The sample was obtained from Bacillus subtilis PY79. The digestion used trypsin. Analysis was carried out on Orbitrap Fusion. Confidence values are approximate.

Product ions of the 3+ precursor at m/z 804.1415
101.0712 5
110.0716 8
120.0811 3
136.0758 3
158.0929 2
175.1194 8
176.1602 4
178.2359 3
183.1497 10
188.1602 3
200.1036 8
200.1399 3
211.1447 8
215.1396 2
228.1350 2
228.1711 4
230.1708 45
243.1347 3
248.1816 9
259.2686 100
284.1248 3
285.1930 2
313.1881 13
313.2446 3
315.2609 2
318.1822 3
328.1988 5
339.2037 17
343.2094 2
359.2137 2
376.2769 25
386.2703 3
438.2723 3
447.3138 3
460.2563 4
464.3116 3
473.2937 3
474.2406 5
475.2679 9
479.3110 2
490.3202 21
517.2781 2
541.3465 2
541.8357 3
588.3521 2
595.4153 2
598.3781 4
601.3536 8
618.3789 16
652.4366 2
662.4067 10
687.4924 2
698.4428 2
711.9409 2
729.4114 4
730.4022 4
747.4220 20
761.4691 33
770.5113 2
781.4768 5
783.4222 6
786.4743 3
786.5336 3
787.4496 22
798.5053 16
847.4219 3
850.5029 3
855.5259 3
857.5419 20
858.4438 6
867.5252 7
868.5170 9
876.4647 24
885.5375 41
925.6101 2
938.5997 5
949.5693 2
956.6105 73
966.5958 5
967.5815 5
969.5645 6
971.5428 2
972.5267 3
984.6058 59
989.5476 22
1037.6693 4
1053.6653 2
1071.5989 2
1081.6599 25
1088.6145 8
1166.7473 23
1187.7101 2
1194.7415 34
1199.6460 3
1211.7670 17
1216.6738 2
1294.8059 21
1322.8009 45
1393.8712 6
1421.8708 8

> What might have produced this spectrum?
#1 (tmt)-RILGESVPLQVLEEQNK(tmt)	0.99

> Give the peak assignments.
y1: 376.2769
y2: 490.3202
y3: 618.3789
y4: 747.4220
y5: 876.4647
y6: 989.5476
y7: 1088.6145
y8: 1216.6738
b1: 386.2703
b5: 798.5053
b6: 885.5375
b7: 984.6058
b8: 1081.6599
b9: 1194.7415
b10: 1322.8009
b11: 1421.8708
y2-NH3: 473.2937
y3-NH3: 601.3536
y4-H2O: 729.4114
y4-NH3: 730.4022
y6-H2O: 971.5428
y6-NH3: 972.5267
y7-NH3: 1071.5989
y8-NH3: 1199.6460
b3-NH3: 595.4153
b4-NH3: 652.4366
b5-NH3: 781.4768
b6-H2O: 867.5252
b6-NH3: 868.5170
b7-H2O: 966.5958
b7-NH3: 967.5815
a5: 770.5113
a6: 857.5419
a7: 956.6105
a8: 1053.6653
a9: 1166.7473
a10: 1294.8059
a11: 1393.8712
PL-CO internal: 183.1497
QV-CO internal: 200.1399
PL internal: 211.1447
LE-CO internal: 215.1396
QV internal: 228.1350
LE internal: 243.1347
PLQ internal: 339.2037
VPLQ internal: 438.2723
imm. Q: 101.0712
cleaved tag: 230.1708

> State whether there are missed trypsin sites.
It contains 1, located after R1.

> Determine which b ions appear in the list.
b1, b5, b6, b7, b8, b9, b10 and b11.

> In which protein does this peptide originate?
Septum site-determining protein MinD (minD, Q01464), residues 238 to 254.

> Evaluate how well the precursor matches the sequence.
The calculated m/z is 804.1405, so the error is +1.2 ppm.